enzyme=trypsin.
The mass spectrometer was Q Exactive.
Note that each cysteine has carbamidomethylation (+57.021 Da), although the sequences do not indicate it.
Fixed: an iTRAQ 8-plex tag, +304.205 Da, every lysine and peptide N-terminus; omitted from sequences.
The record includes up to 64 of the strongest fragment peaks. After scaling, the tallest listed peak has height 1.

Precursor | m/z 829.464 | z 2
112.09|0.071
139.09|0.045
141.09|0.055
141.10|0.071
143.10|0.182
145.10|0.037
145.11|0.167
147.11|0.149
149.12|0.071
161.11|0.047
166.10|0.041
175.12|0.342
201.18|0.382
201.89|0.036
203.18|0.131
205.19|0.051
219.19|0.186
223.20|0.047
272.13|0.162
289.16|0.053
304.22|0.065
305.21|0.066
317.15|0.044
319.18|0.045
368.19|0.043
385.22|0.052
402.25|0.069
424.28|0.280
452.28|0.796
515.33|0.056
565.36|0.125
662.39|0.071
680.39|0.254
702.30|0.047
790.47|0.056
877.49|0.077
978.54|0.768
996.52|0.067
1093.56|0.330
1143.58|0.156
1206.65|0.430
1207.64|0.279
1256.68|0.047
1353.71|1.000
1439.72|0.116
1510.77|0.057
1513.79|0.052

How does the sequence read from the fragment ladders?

Charge 2+ and m/z 829.464 put the neutral mass of the precursor at 1656.913 Da.

y series from the C-terminal end, starting value H2O + H+ (19.018):
y1 175.12: +156.10 = R
y2 289.16: +114.04 = N
y3 402.25: +113.09 = L/I
y4 515.33: +113.08 = L/I
y5 662.39: +147.06 = F
y6 790.47: +128.08 = Q
y7 877.49: +87.02 = S
y8 978.54: +101.05 = T
y9 1093.56: +115.02 = D
y10 1206.65: +113.09 = L/I
Remainder from the last y ion to MH+: 451.27 = F with the terminal +304.21

Stepping through the b ions from the N-terminus, beginning from a proton (1.007):
b1 452.28: +451.27 = F with the terminal +304.21
b2 565.36: +113.08 = L/I
b3 680.39: +115.03 = D
b 996.52: +316.13 = a gap that fits C(+57.02) + R (order open)
b 1143.58: +147.06 = F
b 1256.68: +113.10 = L/I
Interval from the last b ion to the full peptide (MH+ less H2O): 383.23 = residues left unassigned

Result: FIDTSQFILNR, 1656.914 Da (calculated). The mass differences alone cannot distinguish L from I.

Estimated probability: 99%
Assignments: 112.09 [Imm-R-NH3] | 175.12 [y1] | 272.13 [y2-NH3] | 289.16 [y2] | 317.15 [internal-TSQ] | 385.22 [y3-NH3] | 402.25 [y3] | 424.28 [a1] | 452.28 [b1] | 515.33 [y4] | 565.36 [b2] | 662.39 [y5] | 680.39 [b3] | 790.47 [y6] | 877.49 [y7] | 978.54 [y8] | 996.52 [b6] | 1093.56 [y9] | 1143.58 [b7] | 1206.65 [y10] | 1256.68 [b8]